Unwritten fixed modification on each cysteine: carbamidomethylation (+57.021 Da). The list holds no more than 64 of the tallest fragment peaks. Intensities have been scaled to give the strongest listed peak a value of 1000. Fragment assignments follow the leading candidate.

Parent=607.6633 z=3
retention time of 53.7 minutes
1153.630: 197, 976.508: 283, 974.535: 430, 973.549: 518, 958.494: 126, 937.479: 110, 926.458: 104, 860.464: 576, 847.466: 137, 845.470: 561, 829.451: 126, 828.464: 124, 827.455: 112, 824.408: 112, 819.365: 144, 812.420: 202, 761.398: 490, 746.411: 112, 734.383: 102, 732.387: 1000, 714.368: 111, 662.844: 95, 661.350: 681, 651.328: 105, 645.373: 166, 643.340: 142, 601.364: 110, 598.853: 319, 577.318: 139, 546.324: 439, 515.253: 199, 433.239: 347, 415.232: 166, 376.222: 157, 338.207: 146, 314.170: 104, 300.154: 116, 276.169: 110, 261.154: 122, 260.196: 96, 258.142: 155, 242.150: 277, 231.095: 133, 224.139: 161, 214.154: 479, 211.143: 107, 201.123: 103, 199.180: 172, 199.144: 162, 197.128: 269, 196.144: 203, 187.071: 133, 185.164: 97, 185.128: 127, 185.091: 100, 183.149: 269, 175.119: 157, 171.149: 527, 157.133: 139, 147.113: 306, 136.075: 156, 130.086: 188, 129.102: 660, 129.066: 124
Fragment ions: [(147.113, "y(1) +K"), (376.222, "y(3) +TQ"), (433.239, "y(4) +G"), (546.324, "y(5) +L"), (661.350, "y(6) +D"), (732.387, "y(7) +A"), (845.470, "y(8) +L"), (276.169, "b(2) +FK"), (645.373, "b(6)"), (746.411, "b(7) +T"), (847.466, "b(8) +T"), (976.508, "b(9) +E"), (129.102, "y(1)-18"), (130.086, "y(1)-17"), (258.142, "y(2)-17"), (415.232, "y(4)-18"), (643.340, "y(6)-18"), (827.455, "y(8)-18"), (829.451, "b(8)-18"), (958.494, "b(9)-18"), (300.154, "int LAD"), (314.170, "int ELA")]
Top candidate: FKQLGATTELADLGTQK, probability 0.99
Modifications: none
Calculated monoisotopic mass: 1819.9680 Da
Mass error: +0.1 ppm
Bond coverage: 11 of 16
From protein: Peptidase M20 dimerisation domain-containing protein (A0A7M7HCK2)
Protein positions: 55-71
Taxon: Nasonia vitripennis
Neutral mass: 1819.968 Da
Probably co-isolated: QIIVCNNLIK/2 at m/z 607.85, with b(2) 242.150, y(2) 260.196, y(5) 601.364, y(6) 761.398, y(7) 860.464, y(8) 973.549

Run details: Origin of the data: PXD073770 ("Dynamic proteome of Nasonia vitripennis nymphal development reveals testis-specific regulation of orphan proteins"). Taxon: Nasonia vitripennis. The proteins underwent trypsin digestion. Recorded on Q Exactive HF.